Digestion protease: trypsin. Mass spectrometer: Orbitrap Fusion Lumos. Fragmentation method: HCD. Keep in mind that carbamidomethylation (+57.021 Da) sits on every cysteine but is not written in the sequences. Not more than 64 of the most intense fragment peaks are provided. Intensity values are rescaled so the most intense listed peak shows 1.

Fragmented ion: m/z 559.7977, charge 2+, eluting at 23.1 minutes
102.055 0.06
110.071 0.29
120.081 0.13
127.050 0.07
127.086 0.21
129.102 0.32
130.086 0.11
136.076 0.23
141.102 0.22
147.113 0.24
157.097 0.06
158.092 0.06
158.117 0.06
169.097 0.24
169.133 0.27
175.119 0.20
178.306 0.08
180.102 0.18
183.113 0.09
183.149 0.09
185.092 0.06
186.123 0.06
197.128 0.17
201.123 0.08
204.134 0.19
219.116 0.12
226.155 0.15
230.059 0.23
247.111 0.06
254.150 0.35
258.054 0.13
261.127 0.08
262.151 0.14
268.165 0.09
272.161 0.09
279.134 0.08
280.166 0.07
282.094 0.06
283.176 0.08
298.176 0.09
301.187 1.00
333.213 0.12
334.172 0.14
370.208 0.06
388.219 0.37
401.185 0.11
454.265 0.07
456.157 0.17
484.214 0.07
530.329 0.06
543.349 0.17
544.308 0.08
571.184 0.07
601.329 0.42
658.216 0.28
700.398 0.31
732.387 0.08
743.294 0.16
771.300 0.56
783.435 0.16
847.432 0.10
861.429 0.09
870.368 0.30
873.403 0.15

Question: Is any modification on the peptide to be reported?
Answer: Yes, list oxidation on M4.

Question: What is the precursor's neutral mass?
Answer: (m/z − 1.00728) × 2 = 1117.581 Da.

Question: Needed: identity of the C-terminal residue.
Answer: K = lysine.

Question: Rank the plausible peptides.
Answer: GTLM[Oxidation]VGGVSPGK
Probability correct: 99%

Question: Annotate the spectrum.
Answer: 147.11 is y1 | 204.13 is y2 | 301.19 is y3 | 388.22 is y4 | 544.31 is y6 | 601.33 is y7 | 700.40 is y8 | 847.43 is y9 | 272.16 is b3 | 129.10 is y1-H2O | 130.09 is y1-NH3 | 186.12 is y2-H2O | 283.18 is y3-H2O | 370.21 is y4-H2O | 783.44 is y9-CH4SO | 254.15 is b3-H2O | 401.19 is b4-H2O | 454.27 is b5-CH4SO

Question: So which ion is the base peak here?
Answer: That peak, m/z 301.187, is y3: the last 3 residues (PGK), charge 1+.

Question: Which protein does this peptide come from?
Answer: CoA-binding domain-containing protein (O3P69_001919, A0AAW0V0A2), residues 59 to 70.

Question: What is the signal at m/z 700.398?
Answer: The signal at m/z 700.398 is annotated y8: the last 8 residues (VGGVSPGK), charge 1+.